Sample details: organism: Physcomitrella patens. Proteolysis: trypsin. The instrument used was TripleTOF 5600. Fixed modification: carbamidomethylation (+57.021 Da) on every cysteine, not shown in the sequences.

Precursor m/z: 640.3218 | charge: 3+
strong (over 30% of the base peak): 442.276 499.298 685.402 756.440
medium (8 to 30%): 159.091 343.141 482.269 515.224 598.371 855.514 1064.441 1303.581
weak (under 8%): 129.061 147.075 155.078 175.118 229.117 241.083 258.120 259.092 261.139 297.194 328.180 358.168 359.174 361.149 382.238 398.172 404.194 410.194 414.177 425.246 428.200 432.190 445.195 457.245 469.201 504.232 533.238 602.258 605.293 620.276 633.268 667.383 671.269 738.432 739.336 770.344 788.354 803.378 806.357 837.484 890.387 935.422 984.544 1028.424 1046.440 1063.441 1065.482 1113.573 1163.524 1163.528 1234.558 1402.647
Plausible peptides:
1. SSWATSSVEEVASVGPGIR (firm, 99%)
PTMs: none | Error: +0.2 ppm | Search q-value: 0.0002 | Neutral mass: 1917.944 Da | Stretches of unproven order: S1-W3, S7-V8, P16-I18
Peak identities:
ion	m/z
y1	175.118
y4	442.276
y5	499.298
y6	598.371
y7	685.402
y8	756.440
y9	855.514
y10	984.544
y11	1113.573
b3	361.149
b4	432.190
b5	533.238
b6	620.276
b8	806.357
b9	935.422
b10	1064.441
b11	1163.524
b12	1234.558
y4-NH3	425.246
y5-NH3	482.269
y7-H2O	667.383
y8-H2O	738.432
y9-H2O	837.484
b3-H2O	343.141
b4-H2O	414.177
b5-H2O	515.224
b6-H2O	602.258
b8-H2O	788.354
b10-H2O	1046.440
b13-H2O	1303.581
b14-H2O	1402.647
a2	147.075
a4	404.194
int(VE)	229.117
int(EE-H2O)	241.083
int(EE)	259.092
int(WAT)	359.174
int(SVEE)	445.195
Imm-W	159.091